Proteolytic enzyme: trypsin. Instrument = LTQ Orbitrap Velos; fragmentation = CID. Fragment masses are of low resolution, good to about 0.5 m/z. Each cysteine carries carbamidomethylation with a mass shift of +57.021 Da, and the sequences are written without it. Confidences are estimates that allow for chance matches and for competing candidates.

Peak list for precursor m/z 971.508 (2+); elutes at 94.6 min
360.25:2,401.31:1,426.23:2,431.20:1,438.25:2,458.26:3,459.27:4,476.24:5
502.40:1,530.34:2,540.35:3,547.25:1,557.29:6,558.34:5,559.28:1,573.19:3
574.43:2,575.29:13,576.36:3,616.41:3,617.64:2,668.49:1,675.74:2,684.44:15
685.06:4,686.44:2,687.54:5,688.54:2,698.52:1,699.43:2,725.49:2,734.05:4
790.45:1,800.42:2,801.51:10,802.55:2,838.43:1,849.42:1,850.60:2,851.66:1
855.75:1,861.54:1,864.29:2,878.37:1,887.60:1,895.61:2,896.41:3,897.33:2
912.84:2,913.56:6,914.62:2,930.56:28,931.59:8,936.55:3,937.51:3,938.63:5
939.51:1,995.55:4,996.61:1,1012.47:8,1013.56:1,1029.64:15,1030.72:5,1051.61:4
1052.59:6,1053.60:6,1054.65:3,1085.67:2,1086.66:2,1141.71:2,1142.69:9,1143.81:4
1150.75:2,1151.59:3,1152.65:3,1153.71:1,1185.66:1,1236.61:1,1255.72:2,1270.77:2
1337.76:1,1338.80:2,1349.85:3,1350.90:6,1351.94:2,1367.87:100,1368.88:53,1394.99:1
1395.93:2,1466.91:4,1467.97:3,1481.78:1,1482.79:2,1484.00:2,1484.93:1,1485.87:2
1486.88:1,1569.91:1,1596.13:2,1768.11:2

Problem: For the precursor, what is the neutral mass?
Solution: It is 1941.001 Da, since (m/z − 1.00728) × 2 gives that value.

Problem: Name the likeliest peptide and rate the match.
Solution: TNMEVPQLVENANTLLR (prob. 99%)

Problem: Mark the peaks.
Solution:
- 458.26: b4-H2O
- 459.27: b4-NH3
- 476.24: b4
- 557.29: b5-H2O
- 575.29: b5
- 576.36: b5 13C
- 616.41: y5
- 684.44: y12++
- 687.54: y6
- 688.54: y6 13C
- 734.05: y13++
- 800.42: b7
- 801.51: y7
- 802.55: y7 13C
- 896.41: b8-NH3
- 897.33: b8-NH3 13C
- 930.56: y8
- 931.59: y8 13C
- 995.55: b9-NH3
- 996.61: b9-NH3 13C
- 1012.47: b9
- 1013.56: b9 13C
- 1029.64: y9
- 1030.72: y9 13C
- 1141.71: b10
- 1142.69: y10
- 1143.81: y10 13C
- 1349.85: y12-H2O
- 1367.87: y12
- 1368.88: y12 13C
- 1466.91: y13
- 1467.97: y13 13C

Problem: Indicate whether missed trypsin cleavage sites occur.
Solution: No, none.

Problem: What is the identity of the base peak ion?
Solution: The ion observed at m/z 1367.87 is y12. It represents the last 12 residues (PQLVENANTLLR), charge 1+.

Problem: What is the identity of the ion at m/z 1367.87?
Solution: m/z 1367.87 = y12; the last 12 residues (PQLVENANTLLR), charge 1+.

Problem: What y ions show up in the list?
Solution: y5, y6, y7, y8, y9, y10, y12 and y13.